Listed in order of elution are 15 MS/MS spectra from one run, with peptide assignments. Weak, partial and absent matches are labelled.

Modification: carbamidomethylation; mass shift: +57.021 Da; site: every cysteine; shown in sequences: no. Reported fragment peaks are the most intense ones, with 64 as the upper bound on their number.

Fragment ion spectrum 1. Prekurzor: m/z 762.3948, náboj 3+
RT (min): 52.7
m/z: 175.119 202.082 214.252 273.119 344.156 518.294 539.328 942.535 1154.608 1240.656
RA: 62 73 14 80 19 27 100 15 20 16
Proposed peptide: SNAAFHETGGTLRPLVDTIER via the M+1 peak, high
Formula: C98H158N30O33 | Theoretical neutral mass: 2283.1608 Da | Neutral mass: 2284.163 Da (M+1 peak)
Labelled peaks:
b3: 273.12
b2: 202.08
y1: 175.12
y4: 518.29
b4: 344.16
y8: 942.54

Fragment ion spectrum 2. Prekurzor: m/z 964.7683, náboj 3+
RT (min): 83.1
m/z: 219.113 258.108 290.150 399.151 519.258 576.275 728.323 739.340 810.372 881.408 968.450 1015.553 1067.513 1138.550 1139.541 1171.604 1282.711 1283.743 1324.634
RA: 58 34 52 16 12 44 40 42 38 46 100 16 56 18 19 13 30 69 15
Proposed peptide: NHM[Oxidation]VVMPDADIDAAADAAVSAAYGSAGER via the M+1 peak, moderate; NHMVVM[Oxidation]PDADIDAAADAAVSAAYGSAGER via the M+1 peak, very low
Neutral mass: 2891.283 Da (M+1 peak)
Labelled peaks for the first candidate:
y10: 968.45
y11: 1067.51
y9: 881.41
y6: 576.28
y7: 739.34
b6: 728.32
y8: 810.37
int. DAA: 258.11
y12: 1138.55
b3: 399.15
y14: 1324.63
y5: 519.26

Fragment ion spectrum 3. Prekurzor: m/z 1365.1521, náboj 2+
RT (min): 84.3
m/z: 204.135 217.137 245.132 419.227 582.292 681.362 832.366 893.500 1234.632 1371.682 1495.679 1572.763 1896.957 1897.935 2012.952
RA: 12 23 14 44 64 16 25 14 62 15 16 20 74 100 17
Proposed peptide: MLMNNLDPEVAEHPEDLVVYGGTGK via the M+1 peak, high
Formula: C118H186N30O40S2 | Theoretical neutral mass: 2727.2884 Da | Neutral mass: 2728.290 Da (M+1 peak)
Labelled peaks:
y18: 1896.96
y6: 582.29
y12: 1234.63
y5: 419.23
b7: 832.37
a2: 217.14
y7: 681.36
y13: 1371.68
b2: 245.13
y9: 893.50
y2: 204.14

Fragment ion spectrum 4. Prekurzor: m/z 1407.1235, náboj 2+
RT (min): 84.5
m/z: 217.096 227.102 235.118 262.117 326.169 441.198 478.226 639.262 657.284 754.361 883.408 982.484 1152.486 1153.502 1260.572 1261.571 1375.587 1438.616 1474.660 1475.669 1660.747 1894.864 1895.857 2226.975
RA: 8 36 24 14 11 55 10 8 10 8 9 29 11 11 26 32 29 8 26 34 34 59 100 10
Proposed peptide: FNPEVDSEPHWVDYDVELYSTDR via the M+1 peak, high
Formula: C126H174N30O44 | Theoretical neutral mass: 2811.2300 Da | Neutral mass: 2812.232 Da (M+1 peak)
Labelled peaks:
y15 isotope: 1895.86
y15: 1894.86
int. PEVD: 441.20
int. PE: 227.10
y13: 1660.75
y12 isotope: 1475.67
y10 isotope: 1261.57
y8: 982.48
y11: 1375.59
y12: 1474.66
y10: 1260.57
int. PH: 235.12
b2: 262.12
b10: 1152.49
int. PEV: 326.17
y4: 478.23
y7: 883.41
y6: 754.36

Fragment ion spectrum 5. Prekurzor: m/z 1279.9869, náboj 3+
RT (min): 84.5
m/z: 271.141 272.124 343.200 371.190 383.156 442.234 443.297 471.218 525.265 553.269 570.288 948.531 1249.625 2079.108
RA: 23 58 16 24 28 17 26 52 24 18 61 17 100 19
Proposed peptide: AQAEAVPASAPVADAAGPAIGGGLDALFVPHDENVDAKPK via the M+1 peak, low
Neutral mass: 3836.939 Da (M+1 peak)
Labelled peaks:
y11: 1249.63
b6: 570.29
int. AEA: 272.12
b5: 471.22
b4-NH3: 383.16
y4: 443.30
int. PVADAA: 525.27
int. AEAV: 371.19
b3: 271.14
b6-NH3: 553.27
y8-NH3^2: 442.23

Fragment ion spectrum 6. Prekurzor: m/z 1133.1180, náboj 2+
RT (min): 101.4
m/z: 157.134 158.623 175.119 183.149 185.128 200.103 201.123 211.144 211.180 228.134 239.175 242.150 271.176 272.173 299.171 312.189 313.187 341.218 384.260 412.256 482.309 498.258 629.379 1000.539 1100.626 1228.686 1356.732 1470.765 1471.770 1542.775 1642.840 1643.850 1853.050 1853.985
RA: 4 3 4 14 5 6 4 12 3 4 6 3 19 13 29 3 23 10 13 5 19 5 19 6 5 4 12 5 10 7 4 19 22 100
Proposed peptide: IAAGVPITADQ[Deamidated]QVEEIFPLPR, low; IAAGVPITADQQ[Deamidated]VEEIFPLPR, low
Neutral mass: 2264.221 Da
Labelled peaks for the first candidate:
y16: 1853.99
int. AAGV: 299.17
b4: 313.19
y14: 1643.85
y4: 482.31
y5: 629.38
int. PI-CO: 183.15
a5: 384.26
y2: 272.17
y11: 1356.73
int. PI: 211.14
y13: 1542.78
y8: 1000.54
int. AAG: 200.10
int. PITAD: 498.26
b2: 185.13
b5: 412.26
y1: 175.12
int. QV: 228.13
a2: 157.13
int. PIT: 312.19

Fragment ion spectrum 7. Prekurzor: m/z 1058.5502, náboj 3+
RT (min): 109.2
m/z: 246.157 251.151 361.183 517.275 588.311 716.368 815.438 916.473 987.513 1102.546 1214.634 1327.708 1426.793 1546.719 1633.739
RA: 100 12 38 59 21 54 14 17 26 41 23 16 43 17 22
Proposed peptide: KVALELGGSDPFIVLSTDDLDATVQAGVDAR via the M+1 peak, high
Formula: C138H226N36O49 | Theoretical neutral mass: 3171.6299 Da | Neutral mass: 3172.629 Da (M+1 peak)
Labelled peaks:
y2: 246.16
y5: 517.28
y7: 716.37
b14: 1426.79
y11: 1102.55
y3: 361.18
y10: 987.51
b12: 1214.63
y16: 1633.74
y6: 588.31
y15: 1546.72
y9: 916.47
b13: 1327.71
y8: 815.44

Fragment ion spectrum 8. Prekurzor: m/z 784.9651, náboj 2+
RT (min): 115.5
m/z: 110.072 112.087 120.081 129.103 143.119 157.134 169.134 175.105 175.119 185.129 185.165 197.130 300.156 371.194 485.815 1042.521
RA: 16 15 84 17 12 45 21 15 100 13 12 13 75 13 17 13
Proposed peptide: ALDALDEVIALIRR via the M+1 peak, high
Formula: C69H122N20O21 | Theoretical neutral mass: 1566.9093 Da | Neutral mass: 1567.916 Da (M+1 peak)
Labelled peaks:
y1: 175.12
b3: 300.16
a2: 157.13
immonium R-NH3: 112.09
b2: 185.13
b4: 371.19

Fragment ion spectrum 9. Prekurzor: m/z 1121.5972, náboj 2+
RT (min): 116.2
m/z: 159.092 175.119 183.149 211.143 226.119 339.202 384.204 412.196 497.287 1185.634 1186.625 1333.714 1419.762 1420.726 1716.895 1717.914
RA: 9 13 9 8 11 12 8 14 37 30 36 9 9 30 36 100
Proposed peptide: LPAGWPSLSFPLQWQGSTLR via the M+1 peak, moderate; LPAGWPSLSFPLQ[Deamidated]WQGSTLR, very low; LPAGWPSLSFPLQWQ[Deamidated]GSTLR, very low
Neutral mass: 2241.180 Da (M+1 peak)
Labelled peaks for the first candidate:
y15: 1716.90
y10: 1185.63
int. PAGW: 412.20
y1: 175.12
b4: 339.20
int. PAG: 226.12
y12: 1419.76
immonium W: 159.09
a2: 183.15
b2: 211.14

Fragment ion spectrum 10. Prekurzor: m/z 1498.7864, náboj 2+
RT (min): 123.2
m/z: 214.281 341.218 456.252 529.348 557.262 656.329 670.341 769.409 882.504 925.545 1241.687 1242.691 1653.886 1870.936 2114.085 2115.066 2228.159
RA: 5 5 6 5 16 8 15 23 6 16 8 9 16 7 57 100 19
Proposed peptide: AELDGALVIPFSEPTVDSQTPGIEQLLR via the M+1 peak, high
Formula: C133H215N33O45 | Theoretical neutral mass: 2994.5550 Da | Neutral mass: 2995.558 Da (M+1 peak)
Labelled peaks:
y19: 2114.09
b8: 769.41
y15: 1653.89
y8: 925.55
b6: 557.26
b7: 670.34
y11 isotope: 1242.69
y11: 1241.69
b9: 882.50
int. GALV: 341.22
y4: 529.35

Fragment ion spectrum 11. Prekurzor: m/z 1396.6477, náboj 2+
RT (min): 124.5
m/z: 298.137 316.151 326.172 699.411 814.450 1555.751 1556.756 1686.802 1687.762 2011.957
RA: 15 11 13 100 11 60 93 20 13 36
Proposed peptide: DSLWDYPDLMPTAEDIDDPSGLVAR via the M+1 peak, high
Formula: C122H183N29O44S | Theoretical neutral mass: 2790.2694 Da | Neutral mass: 2791.281 Da (M+1 peak)
Labelled peaks:
y7: 699.41
y15 isotope: 1556.76
y15: 1555.75
y19: 2011.96
y16: 1686.80
b3-H2O: 298.14
int. PDL: 326.17
y8: 814.45
b3: 316.15

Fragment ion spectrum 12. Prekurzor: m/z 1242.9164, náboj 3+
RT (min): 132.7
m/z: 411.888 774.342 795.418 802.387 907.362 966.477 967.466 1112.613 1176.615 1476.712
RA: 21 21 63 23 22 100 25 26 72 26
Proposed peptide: LGYSAFYPLPDVAFEDMDAFGENPIGNGPYM[Oxidation]LAK via the M+1 peak, low
Neutral mass: 3725.727 Da (M+1 peak)
Labelled peaks:
y9: 966.48
y11: 1176.62
y7: 795.42
y11-CH4SO: 1112.61
y14: 1476.71
b7: 802.39

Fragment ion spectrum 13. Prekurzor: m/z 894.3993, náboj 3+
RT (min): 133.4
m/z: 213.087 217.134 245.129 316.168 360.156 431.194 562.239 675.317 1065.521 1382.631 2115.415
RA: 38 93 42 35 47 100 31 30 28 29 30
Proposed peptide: DPFAMLPFCGYNMADYFGHWLK via the M+1 peak, low; DPFAMLPFCGYN[Deamidated]MADYFGHWLK, low
Neutral mass: 2680.176 Da (M+1 peak)
Labelled peaks for the first candidate:
b4: 431.19
int. PF-CO: 217.13
b3: 360.16
int. PF: 245.13
b2: 213.09
int. PFA: 316.17
b5: 562.24
b6: 675.32
y8: 1065.52

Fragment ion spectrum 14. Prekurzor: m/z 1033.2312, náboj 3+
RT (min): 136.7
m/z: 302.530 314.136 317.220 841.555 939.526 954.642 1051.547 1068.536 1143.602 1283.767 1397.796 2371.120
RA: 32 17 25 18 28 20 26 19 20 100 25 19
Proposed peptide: LANTAIQNLEP[Oxidation]SESLTNPMTLVQIALAVK via the M+2 peak, low; LANTAIQNLEPSESLTNPM[Oxidation]TLVQIALAVK via the M+2 peak, very low
Neutral mass: 3096.672 Da (M+2 peak)
Labelled peaks for the first candidate:
y12: 1283.77
b9: 939.53
b10-NH3: 1051.55
y13: 1397.80
y3: 317.22
y9: 954.64
y8: 841.56

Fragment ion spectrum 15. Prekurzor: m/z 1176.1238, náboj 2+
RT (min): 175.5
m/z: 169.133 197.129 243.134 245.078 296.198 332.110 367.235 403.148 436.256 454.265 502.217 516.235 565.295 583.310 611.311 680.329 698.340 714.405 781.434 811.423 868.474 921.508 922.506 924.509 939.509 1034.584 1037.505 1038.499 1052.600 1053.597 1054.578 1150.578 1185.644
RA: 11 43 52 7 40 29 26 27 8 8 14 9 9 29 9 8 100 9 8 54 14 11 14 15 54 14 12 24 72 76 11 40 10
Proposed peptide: VERAGAGQVRSAGWLLETLAAHG via the M+2 peak, low
Neutral mass: 2350.233 Da (M+2 peak)
Labelled peaks:
y7: 698.34
y8: 811.42
b12-NH3^2: 583.31
y9: 924.51
b9: 868.47
y7-H2O: 680.33

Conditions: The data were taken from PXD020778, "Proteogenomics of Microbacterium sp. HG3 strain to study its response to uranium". This one is from Microbacterium sp. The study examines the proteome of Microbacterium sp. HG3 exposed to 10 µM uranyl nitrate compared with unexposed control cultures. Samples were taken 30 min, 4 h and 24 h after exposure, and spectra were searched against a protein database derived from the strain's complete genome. Recorded for this sample: strain: HG3. Protein cleavage by trypsin. Which instrument? Q Exactive HF.